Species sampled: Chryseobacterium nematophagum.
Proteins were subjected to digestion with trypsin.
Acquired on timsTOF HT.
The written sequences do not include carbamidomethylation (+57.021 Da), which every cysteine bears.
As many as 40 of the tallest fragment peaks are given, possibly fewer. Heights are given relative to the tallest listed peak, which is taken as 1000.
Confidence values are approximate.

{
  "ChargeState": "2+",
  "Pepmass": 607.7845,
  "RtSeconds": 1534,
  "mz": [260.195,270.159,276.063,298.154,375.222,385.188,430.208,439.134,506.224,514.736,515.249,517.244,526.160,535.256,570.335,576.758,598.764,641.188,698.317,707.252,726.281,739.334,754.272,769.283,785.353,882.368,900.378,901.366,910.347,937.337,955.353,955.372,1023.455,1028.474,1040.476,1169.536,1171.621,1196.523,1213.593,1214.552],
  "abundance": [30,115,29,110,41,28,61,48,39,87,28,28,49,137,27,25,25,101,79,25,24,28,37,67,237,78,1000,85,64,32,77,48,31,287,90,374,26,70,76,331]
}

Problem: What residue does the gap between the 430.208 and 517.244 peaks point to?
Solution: The difference is 87.036, which corresponds to serine (S), residue mass 87.032.

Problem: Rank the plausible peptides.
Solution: WKDSYCDLK - high, 99%

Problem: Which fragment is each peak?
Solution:
260.195: y2
276.063: internal-CD
298.154: b2-NH3
375.222: y3
430.208: b3
506.224: y8-NH3++
514.736: y8++
517.244: b4
526.160: internal-DSYC
535.256: y4
598.764: prec-H2O++
698.317: y5
785.353: y6
882.368: y7-H2O
900.378: y7
937.337: b7-H2O
955.353: b7
1028.474: y8
1214.552: prec

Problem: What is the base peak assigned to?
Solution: The peak at m/z 900.378 is y7: the last 7 residues (DSYCDLK), charge 1+.

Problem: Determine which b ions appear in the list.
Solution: b3, b4 and b7.

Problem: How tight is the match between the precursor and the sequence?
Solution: Theory gives m/z 607.7792; the error is then +8.8 ppm.